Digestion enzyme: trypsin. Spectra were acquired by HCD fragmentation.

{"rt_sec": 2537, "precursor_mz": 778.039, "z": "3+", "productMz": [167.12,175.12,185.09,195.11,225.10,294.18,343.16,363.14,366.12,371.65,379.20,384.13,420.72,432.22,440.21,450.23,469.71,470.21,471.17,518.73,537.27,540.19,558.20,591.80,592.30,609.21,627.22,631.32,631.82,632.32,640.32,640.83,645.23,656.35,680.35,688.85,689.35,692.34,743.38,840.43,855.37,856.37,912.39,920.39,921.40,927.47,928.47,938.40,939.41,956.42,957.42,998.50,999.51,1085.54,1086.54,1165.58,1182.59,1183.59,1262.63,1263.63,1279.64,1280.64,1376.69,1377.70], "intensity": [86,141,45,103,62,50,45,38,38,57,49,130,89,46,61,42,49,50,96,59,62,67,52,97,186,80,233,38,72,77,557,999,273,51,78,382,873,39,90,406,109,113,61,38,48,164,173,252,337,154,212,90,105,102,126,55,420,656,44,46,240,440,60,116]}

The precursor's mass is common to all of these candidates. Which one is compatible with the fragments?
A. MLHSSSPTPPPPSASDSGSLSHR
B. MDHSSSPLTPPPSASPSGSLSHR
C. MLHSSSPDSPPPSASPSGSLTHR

MDHSSSPLTPPPSASPSGSLSHR, candidate B.

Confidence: high
Labelled peaks:
y13++ 640.32
y12 1182.59
y8 840.43
y14++ 688.85
b6 645.23
b9-H2O 938.40
y13 1279.64
b6-H2O 627.22
y9 iso1 928.47
y9 927.47
b9 956.42
y1 175.12
b3 384.13
y11 iso1 1086.54
b8 iso1 856.37
b8 855.37
y10 iso1 999.51
int PP 195.11
y11 1085.54
y12++ 591.80
b4 471.17
y7 743.38
y10 998.50
y8++ 420.72
int PP-CO 167.12
b5-H2O 540.19
int PPPSAS 537.27
int HS 225.10
int PPSAS 440.21
y14 1376.69
b7++ 371.65
b5 558.20
y6 656.35
b9-H2O++ iso1 470.21
b9-H2O++ 469.71
int PPPS 379.20
y13-NH3 iso1 1263.63
int PSAS 343.16
int SP 185.09
y13-NH3 1262.63
int PPPSA 450.23
y13-H2O++ 631.32
b3-H2O 366.12